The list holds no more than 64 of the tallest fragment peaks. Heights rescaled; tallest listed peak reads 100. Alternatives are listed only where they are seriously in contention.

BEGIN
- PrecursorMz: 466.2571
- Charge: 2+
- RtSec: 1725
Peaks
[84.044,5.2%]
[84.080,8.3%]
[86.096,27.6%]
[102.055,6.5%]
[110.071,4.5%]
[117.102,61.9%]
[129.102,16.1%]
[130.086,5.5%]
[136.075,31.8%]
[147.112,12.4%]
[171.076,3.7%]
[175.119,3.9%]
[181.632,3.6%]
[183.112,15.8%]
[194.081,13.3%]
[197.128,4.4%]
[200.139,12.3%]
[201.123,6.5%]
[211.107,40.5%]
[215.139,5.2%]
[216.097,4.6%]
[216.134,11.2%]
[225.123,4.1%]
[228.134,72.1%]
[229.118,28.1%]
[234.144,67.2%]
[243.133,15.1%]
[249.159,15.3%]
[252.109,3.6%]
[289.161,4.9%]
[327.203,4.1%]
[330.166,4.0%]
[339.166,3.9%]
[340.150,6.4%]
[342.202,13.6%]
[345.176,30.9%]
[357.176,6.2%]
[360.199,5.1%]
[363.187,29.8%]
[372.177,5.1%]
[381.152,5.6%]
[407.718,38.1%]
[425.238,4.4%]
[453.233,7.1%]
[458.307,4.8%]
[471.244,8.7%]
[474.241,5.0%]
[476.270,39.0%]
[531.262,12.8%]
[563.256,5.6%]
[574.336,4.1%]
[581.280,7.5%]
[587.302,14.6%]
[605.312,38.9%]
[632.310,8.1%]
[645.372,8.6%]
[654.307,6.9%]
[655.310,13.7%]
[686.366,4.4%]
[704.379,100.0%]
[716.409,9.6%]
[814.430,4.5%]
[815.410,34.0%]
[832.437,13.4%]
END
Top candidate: VQVEIESK
Conf.: secure
PTMs: none
Molecular formula: C40H70N10O15
Intensity explained: 72%
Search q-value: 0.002
Measured neutral mass: 930.500 Da
Termini: one end was not made by the enzyme
Order not shown by the fragments: none
Peak annotations: 84.044 E-H2O immonium, 84.080 K-NH3 immonium, 86.096 L/I immonium, 102.055 E immonium, 129.102 y1-H2O, 130.086 y1-NH3, 147.112 y1, 200.139 a2, 201.123 VE-CO internal, 211.107 b2-NH3, 215.139 EI-CO internal, 216.134 y2-H2O, 225.123 EI-H2O internal, 228.134 b2, 229.118 VE internal, 234.144 y2, 243.133 EI internal, 327.203 b3, 330.166 IES internal, 339.166 QVE-H2O internal, 342.202 VEI internal, 345.176 y3-H2O, 357.176 QVE internal, 363.187 y3, 372.177 EIE internal, 407.718 y7-H2O 2+, 471.244 VEIE internal, 476.270 y4, 587.302 y5-H2O, 605.312 y5, 686.366 y6-H2O, 704.379 y6, 814.430 y7-H2O, 815.410 y7-NH3, 832.437 y7

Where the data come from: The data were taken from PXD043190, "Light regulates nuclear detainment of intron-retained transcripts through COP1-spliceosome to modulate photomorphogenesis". The sample was taken from Arabidopsis thaliana. Conditions of this sample: genotype: DCS2 overexpression (YFP tag); treatment: immunoprecipitation bait DCS2 (YFP tag). The sample was digested using trypsin. Setup: Orbitrap Fusion, HCD.